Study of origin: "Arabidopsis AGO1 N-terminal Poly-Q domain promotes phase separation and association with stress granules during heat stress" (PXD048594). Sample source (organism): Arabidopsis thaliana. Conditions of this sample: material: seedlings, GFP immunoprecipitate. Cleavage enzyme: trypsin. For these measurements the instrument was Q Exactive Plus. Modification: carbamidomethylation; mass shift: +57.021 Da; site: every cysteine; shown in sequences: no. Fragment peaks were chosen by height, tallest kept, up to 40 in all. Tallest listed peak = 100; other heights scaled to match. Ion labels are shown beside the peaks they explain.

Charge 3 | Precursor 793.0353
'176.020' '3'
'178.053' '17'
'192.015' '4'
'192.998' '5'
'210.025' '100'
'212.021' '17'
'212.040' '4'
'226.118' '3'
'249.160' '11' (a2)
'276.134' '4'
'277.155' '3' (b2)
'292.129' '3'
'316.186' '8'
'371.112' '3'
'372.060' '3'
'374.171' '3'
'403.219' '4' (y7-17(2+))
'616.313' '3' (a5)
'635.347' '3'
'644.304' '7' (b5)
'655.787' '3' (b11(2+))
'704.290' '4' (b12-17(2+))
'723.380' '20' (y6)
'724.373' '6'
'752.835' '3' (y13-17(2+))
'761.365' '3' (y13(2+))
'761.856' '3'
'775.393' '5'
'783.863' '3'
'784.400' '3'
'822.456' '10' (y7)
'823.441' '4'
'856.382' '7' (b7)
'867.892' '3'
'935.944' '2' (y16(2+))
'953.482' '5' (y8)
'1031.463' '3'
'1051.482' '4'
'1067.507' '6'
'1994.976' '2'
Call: YLTEHPDPNNENMVGYNNKK (90%)
Molecular formula: C102H153N29O35S
Share of listed intensity explained: 28%
Cleavages seen: 8 of 19
Observed mass: 2376.084 Da
Order not fixed by the main ion series: Y1-L2, T3-E4, P6-D7, P8-E11, G15-K20